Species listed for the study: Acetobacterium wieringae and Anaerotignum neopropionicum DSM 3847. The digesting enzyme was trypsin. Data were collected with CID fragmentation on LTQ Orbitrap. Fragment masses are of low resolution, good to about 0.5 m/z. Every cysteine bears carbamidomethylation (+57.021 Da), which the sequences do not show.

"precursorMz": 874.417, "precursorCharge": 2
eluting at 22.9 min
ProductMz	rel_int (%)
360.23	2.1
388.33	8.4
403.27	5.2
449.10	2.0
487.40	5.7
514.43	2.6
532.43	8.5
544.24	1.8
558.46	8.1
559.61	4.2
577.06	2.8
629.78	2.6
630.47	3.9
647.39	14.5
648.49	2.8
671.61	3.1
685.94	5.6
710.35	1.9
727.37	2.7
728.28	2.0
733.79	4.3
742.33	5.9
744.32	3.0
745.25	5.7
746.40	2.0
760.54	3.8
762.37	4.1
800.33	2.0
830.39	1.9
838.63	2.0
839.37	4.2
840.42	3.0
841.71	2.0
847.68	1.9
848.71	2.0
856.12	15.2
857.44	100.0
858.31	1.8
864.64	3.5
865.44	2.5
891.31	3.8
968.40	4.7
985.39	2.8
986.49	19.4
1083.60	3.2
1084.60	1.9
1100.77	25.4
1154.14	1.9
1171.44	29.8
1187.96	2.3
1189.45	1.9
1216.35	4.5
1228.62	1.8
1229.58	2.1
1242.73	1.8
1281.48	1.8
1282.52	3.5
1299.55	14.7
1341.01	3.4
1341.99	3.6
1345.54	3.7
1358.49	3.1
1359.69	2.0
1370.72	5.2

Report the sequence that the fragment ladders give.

The neutral mass of the precursor (m/z 874.417, 2+) is 1746.819 Da.

Stepping through the y ions from the C-terminus, beginning from water plus a proton (19.018):
y 403.27: +384.25 = residues left unassigned
y 532.43: +129.16 = E
y 647.39: +114.96 = D
y 760.54: +113.15 = L/I
y 857.44: +96.90 = P
y 986.49: +129.05 = E
y 1100.77: +114.28 = N
y 1171.44: +70.67 = A
y 1299.55: +128.11 = K/Q
y 1370.72: +71.17 = A
From the last y ion to the whole peptide (MH+): 377.11 = residues left unassigned

Reading from the N-terminal end, the b series starts at a proton (1.007):
b 449.10: +448.09 = residues left unassigned
b 762.37: +313.27 = residues left unassigned
b 891.31: +128.94 = E
b 1345.54: +454.23 = residues left unassigned
Step from the last b ion to MH+ less water: 384.28 = residues left unassigned

So far the sequence reads <gap 377.11>A(K/Q)ANEPLDE<gap 384.25>, with masses in place of the unread parts. Read L as L or I.

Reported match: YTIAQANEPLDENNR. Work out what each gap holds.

377.11: YTI, 377.195 by calculation
384.25: NNR, 384.187 by calculation
Calculated mass 1746.817 Da; observed 1746.819 Da.

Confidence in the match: near certain, 99%
Assigned peaks: y_7 at 857.44, y_10 at 1171.44, y_9 at 1100.77, y_8 at 986.49, y_11 at 1299.55, y_5 at 647.39, y_4 at 532.43, b_7-17 at 745.25, y_12^2 at 685.94, y_12 at 1370.72, y_3 at 403.27, y_8-18 at 968.40, y_7-18 at 839.37, b_7 at 762.37, y_6 at 760.54, b_8 at 891.31, b_12 at 1345.54, y_11-17 at 1282.52, b_7-18 at 744.32, b_3-18 at 360.23, b_4 at 449.10, b_7-17 iso1 at 746.40, y_7 iso1 at 858.31